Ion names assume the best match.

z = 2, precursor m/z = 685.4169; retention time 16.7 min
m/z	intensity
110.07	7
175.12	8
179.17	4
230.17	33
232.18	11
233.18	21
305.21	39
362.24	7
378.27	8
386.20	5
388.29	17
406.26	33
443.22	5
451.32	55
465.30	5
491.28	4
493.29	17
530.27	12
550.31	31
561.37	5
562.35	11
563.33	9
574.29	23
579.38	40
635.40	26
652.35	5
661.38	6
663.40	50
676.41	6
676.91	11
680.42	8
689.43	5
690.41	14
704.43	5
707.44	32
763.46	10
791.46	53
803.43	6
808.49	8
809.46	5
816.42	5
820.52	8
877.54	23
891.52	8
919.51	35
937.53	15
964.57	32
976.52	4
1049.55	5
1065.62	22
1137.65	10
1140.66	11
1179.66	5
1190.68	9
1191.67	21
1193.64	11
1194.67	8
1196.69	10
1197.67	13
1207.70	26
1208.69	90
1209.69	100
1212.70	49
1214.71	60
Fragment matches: 451.32 = y1, 579.38 = y2, 707.44 = y3, 820.52 = y4, 877.54 = y5, 964.57 = y6, 406.26 = b1, 493.29 = b2, 550.31 = b3, 663.40 = b4, 791.46 = b5, 919.51 = b6, 561.37 = y2-H2O, 562.35 = y2-NH3, 689.43 = y3-H2O, 690.41 = y3-NH3, 378.27 = a1, 465.30 = a2, 635.40 = a4, 763.46 = a5, 891.52 = a6, 676.41 = precursor-H2O(2+), 676.91 = precursor-NH3(2+), 386.20 = internal SGLQ, 305.21 = tag ion
Best hit: [TMTpro]-TSGLQQK[TMTpro]
Confidence in the match: 99%
Mods: a TMTpro tag on the N-terminus and a TMTpro tag on K7
Mass error: -2.2 ppm
Protein match: Mortality factor 4-like protein 1 (MORF4L1, Q9UBU8)
Residues: 137-143
Residues the ladder does not order: none

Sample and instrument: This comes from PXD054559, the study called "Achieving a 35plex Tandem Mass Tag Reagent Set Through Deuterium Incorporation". The sample was taken from Homo sapiens. Proteins were cut into peptides with trypsin. These are HCD spectra.